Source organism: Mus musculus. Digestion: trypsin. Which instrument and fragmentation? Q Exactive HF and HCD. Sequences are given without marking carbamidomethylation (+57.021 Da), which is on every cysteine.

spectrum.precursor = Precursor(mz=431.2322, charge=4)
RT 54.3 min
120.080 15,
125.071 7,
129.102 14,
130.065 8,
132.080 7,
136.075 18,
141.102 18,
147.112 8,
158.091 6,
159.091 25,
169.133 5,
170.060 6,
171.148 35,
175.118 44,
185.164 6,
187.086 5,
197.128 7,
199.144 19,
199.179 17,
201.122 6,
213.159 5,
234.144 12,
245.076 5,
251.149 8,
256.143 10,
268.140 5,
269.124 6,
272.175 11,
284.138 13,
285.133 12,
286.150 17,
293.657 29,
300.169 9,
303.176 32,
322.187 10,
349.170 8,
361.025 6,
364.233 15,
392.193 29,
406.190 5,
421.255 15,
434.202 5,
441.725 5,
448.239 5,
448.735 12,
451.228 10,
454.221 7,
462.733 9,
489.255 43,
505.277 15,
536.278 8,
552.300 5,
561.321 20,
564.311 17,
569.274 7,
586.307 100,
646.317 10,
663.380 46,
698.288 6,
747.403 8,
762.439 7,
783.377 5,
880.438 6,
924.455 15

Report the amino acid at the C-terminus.
R = arginine.

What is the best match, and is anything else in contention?
LLHGMKDEIVPWQR (confidence 99%)

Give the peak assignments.
158.09: y1-NH3+, 159.09: W immonium, 169.13: int(VP-CO), 175.12: y1+, 185.16: int(IV-CO), 197.13: int(VP), 199.18: a2+, 213.16: int(IV), 245.08: int(DE), 251.15: int(LH), 256.14: int(PW-CO), 284.14: int(PW), 286.15: y2-NH3+, 293.66: y4++, 303.18: y2+, 364.23: b3+, 421.26: b4+, 454.22: b8-NH3++, 462.73: b8++, 489.26: y3+, 586.31: y4+, 924.46: b8+